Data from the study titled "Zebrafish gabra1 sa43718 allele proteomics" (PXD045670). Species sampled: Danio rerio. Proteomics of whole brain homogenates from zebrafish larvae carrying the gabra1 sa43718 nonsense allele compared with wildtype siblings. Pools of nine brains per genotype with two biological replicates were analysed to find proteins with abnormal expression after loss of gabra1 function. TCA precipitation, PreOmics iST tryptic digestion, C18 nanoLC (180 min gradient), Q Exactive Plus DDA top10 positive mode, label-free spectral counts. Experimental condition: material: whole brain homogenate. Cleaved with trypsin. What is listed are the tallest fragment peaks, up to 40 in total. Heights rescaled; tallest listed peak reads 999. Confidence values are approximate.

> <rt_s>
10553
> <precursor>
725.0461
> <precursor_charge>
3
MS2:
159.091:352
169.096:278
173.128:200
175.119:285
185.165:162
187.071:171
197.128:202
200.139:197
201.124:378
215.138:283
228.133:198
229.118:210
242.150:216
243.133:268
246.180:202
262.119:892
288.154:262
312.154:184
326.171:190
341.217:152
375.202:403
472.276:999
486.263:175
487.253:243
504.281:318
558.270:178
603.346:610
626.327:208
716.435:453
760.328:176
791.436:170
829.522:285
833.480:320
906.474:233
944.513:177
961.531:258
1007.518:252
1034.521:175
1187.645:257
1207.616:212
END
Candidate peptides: {"WSNAVSDILGDGELLVQQTK": "90%"}
PTMs: none
Molecular formula: C95H153N25O33
Share of listed intensity explained: 27%
Species: Danio rerio
Precursor neutral mass: 2172.116 Da
Residues the ladder does not order: W1-V5, S6-D7, G10-E13, Q17-K20
Ions assigned: 159.091 [W immonium] | 486.263 [y4-H2O] | 487.253 [y4-NH3] | 504.281 [y4] | 558.270 [b5] | 603.346 [y5] | 716.435 [y6] | 760.328 [b7] | 829.522 [y7] | 1187.645 [y11]